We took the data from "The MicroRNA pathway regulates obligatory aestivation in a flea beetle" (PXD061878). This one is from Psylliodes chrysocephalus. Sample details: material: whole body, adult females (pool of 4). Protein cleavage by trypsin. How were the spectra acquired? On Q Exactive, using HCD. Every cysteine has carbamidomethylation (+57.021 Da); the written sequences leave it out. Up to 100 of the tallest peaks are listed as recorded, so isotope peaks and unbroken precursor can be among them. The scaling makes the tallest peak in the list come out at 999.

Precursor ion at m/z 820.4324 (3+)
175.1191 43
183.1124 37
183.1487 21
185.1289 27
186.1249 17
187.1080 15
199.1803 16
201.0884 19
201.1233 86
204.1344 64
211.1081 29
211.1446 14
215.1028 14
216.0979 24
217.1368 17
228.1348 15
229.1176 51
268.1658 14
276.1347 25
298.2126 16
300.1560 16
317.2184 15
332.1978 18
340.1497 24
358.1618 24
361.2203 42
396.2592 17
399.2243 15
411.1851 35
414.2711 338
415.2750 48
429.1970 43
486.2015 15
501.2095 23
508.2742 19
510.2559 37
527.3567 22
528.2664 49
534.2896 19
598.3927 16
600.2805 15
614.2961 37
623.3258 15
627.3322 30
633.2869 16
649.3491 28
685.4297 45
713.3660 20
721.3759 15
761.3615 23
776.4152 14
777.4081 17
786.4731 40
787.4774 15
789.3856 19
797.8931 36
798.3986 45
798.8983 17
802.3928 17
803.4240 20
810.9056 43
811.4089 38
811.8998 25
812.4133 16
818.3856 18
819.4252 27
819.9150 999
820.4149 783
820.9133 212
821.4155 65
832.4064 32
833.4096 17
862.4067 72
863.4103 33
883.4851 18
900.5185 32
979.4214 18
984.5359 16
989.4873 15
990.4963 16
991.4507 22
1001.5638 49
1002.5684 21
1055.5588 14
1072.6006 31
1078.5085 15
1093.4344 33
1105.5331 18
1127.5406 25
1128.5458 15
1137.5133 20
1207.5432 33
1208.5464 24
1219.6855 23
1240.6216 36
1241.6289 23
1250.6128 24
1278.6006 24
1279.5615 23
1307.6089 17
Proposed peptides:
1. EVEAVVKPDCIFATNTSAIPIGK (0.99)
Modified residues: only the fixed ones | Formula: C109H179N27O35S | Intensity explained: 31% | Bond coverage: 17 of 22 | Taxon: Psylliodes chrysocephalus
Matched peaks:
414.2711	y(4)
201.1233	a(2)
204.1344	y(2)
229.1176	b(2)
1001.5638	y(10)
528.2664	b(5)
415.2750	y(4) M+1
685.4297	y(7)
429.1970	b(4)
786.4731	y(8)
510.2559	b(5)-H2O
1240.6216	b(11)
411.1851	b(4)-H2O
900.5185	y(9)
1072.6006	y(11)
627.3322	b(6)
211.1081	b(2)-H2O
185.1289	internal AI
1127.5406	b(10)
358.1618	b(3)
216.0979	internal TN
340.1497	b(3)-H2O
501.2095	internal KPDC
1241.6289	b(11) M+1
527.3567	y(5)
1002.5684	y(10) M+1
183.1487	internal IP-CO
201.0884	internal EA
332.1978	internal IFA
883.4851	y(9)-NH3
396.2592	y(4)-H2O
186.1249	y(2)-H2O
598.3927	y(6)
300.1560	internal VEA
984.5359	y(10)-NH3
399.2243	internal VEAV
787.4774	y(8) M+1
317.2184	y(3)
1128.5458	b(10) M+1
187.1080	y(2)-NH3
486.2015	internal PDCI
211.1446	internal IP
268.1658	internal PIG